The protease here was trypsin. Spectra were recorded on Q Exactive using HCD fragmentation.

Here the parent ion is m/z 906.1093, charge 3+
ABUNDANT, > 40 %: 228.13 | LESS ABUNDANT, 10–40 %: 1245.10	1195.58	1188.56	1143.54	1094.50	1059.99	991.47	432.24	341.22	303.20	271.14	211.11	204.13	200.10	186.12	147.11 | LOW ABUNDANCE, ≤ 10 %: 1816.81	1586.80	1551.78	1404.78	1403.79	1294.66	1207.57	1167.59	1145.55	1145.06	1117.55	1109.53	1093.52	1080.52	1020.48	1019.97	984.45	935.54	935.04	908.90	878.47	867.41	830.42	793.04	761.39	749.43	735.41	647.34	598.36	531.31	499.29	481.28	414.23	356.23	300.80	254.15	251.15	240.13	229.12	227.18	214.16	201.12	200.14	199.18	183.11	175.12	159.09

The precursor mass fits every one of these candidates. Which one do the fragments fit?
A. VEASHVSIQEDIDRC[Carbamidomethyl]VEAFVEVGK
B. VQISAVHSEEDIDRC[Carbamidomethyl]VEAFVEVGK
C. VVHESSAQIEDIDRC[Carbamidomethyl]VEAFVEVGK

Candidate B: VQISAVHSEEDIDRC[Carbamidomethyl]VEAFVEVGK. Looking at matched b and y ions, we get 16 for A, 26 for B and 15 for C.

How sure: firm, 99%
Peak identities:
y1: 147.11
internal IS-H2O: 183.11
y2-H2O: 186.12
a2: 200.14
internal IS: 201.12
y2: 204.13
b2-NH3: 211.11
b2: 228.13
internal DI: 229.12
y3: 303.20
b3: 341.22
y4-H2O: 414.23
y4: 432.24
b5-H2O: 481.28
b5: 499.29
y5: 531.31
b6: 598.36
y11++: 647.34
b7: 735.41
y7: 749.43
y13++: 761.39
y8: 878.47
b17++: 984.45
y17++: 991.47
b18++: 1019.97
b18++ isotope: 1020.48
y18++: 1059.99
b10: 1080.52
b19++: 1093.52
y19++: 1109.53
y20++: 1145.06
y21++: 1188.56
b11: 1195.58
b21++: 1207.57
y22++: 1245.10